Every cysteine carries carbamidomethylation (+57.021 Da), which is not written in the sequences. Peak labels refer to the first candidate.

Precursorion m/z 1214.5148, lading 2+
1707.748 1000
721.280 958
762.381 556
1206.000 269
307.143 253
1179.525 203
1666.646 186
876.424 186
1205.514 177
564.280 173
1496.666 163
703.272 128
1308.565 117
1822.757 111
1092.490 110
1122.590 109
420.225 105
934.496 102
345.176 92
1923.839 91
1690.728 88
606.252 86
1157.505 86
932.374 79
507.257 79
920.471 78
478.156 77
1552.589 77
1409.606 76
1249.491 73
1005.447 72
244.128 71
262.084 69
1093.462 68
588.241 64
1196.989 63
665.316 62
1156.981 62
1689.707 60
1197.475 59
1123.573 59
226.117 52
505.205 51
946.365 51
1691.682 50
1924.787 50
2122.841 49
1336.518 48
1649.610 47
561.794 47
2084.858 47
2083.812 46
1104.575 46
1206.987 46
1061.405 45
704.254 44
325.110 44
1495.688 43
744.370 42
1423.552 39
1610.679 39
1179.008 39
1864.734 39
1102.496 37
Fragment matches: 307.143 (y2 +CK), 420.225 (y3 +L), 507.257 (y4 +S), 564.280 (y5 +G), 665.316 (y6 +T), 762.381 (y7 +P), 876.424 (y8 +N), 1005.447 (y9 +E), 1092.490 (y10 +S), 1179.525 (y11 +S), 1308.565 (y12 +E), 1409.606 (y13 +T), 1496.666 (y14 +S), 1610.679 (y15 +N), 1707.748 (y16 +P), 1822.757 (y17 +D), 1923.839 (y18 +T), 2083.812 (y19 +C), 1156.981 (y21 2+ +KT), 244.128 (b2 +DK), 345.176 (b3 +T), 505.205 (b4 +C), 606.252 (b5 +T), 721.280 (b6 +D), 932.374 (b8 +PN), 1249.491 (b11 +STE), 1336.518 (b12 +S), 1423.552 (b13 +S), 1552.589 (b14 +E), 1666.646 (b15 +N), 1864.734 (b17 +PT), 744.370 (y7-H2O), 1689.707 (y16-H2O), 1690.728 (y16-NH3), 226.117 (b2-H2O), 588.241 (b5-H2O), 703.272 (b6-H2O), 704.254 (b6-NH3), 1649.610 (b15-NH3), 1205.514 (precursor-H2O 2+), 1206.000 (precursor-NH3 2+), 262.084 (TC internal), 478.156 (TCTD internal)
ID: DKTCTDPNSTESSENPTGSLCK, 99%
PTMs: only the fixed ones
Calculated mass: 2427.0166 Da
Bond coverage: 20 of 21
Taxon: Mus musculus
Measured neutral mass: 2427.015 Da

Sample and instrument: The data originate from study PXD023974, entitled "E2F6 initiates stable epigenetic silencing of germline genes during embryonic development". Organism of origin: Mus musculus. Instrument = Q Exactive Plus.